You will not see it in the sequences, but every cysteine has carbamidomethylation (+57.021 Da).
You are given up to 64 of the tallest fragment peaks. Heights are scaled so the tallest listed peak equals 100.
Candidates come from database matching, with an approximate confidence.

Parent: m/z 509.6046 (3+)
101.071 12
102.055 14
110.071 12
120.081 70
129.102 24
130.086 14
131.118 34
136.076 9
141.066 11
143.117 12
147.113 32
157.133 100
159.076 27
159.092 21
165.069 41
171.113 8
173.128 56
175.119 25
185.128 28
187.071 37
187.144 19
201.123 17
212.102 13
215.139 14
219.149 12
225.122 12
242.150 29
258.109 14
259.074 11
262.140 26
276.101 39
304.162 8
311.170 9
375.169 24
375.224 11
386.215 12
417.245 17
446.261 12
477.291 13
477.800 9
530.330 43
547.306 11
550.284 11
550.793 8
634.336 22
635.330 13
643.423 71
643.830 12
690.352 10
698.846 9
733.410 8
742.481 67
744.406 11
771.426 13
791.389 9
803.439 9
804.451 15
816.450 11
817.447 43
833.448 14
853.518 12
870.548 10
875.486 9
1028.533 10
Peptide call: LQWADVDRPIADK, 90%
Chemical formula: C68H107N19O21
Explained intensity: 16%
Protein: Thymidine phosphorylase (deoA, Q1MMW0)
Location: 69-81
Measured neutral mass: 1525.792 Da
Order taken from the database: L1-Q2, D5-P9, I10-A11
Ions assigned:
immonium Q: 101.071
y1-H2O: 129.102
y1-NH3: 130.086
y1: 147.113
immonium W: 159.092
b2-NH3: 225.122
b2: 242.150
y2: 262.140
y4: 446.261
y10++: 550.284
y12-NH3++: 698.846
y9: 1028.533
Apparently also in the isolation window: M[Oxidation]QVILLER (2+, m/z 509.29): y1 175.119, b2 276.101, y2 304.162, b3 375.169, y3 417.245, y4 530.330, y6 742.481

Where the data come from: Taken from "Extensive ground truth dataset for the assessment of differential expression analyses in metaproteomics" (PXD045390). Enzyme: trypsin. Run on Orbitrap Exploris 480, fragmented with HCD.